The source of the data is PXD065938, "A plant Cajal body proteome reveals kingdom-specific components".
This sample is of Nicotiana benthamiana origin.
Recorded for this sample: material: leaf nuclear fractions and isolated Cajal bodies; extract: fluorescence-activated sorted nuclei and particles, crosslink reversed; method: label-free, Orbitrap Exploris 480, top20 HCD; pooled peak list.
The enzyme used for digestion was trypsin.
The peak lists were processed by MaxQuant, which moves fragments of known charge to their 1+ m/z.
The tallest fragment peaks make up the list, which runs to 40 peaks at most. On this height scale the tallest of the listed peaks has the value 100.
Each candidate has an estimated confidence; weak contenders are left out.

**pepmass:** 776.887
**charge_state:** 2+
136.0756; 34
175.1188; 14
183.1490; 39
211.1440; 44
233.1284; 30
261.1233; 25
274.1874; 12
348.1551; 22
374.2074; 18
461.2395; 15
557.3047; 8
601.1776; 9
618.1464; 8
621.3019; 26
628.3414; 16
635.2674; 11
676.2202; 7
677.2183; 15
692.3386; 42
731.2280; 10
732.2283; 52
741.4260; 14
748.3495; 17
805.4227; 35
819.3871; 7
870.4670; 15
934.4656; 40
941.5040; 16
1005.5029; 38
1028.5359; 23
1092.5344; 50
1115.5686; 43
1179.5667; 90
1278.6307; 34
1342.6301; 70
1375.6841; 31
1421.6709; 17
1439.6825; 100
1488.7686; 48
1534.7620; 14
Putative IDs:
#1 LPYSSAELAAM[Oxidation]EVR 0.99
Bond coverage: 11 of 13
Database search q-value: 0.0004
Neutral mass: 1551.759 Da
Peak assignments: 175.1188 y1, 274.1874 y2, 621.3019 y5, 692.3386 y6, 805.4227 y7, 934.4656 y8, 1005.5029 y9, 1092.5344 y10, 1179.5667 y11, 1342.6301 y12, 1439.6825 y13, 211.1440 b2, 374.2074 b3, 461.2395 b4, 748.3495 b7, 557.3047 y5-CH4SO, 628.3414 y6-CH4SO, 741.4260 y7-CH4SO, 870.4670 y8-CH4SO, 941.5040 y9-CH4SO, 1028.5359 y10-CH4SO, 1115.5686 y11-CH4SO, 1278.6307 y12-CH4SO, 1375.6841 y13-CH4SO, 1421.6709 y13-H2O, 183.1490 a2, 233.1284 int(PY-CO), 261.1233 int(PY), 348.1551 int(PYS), 635.2674 int(PYSSAE), 136.0756 imm(Y)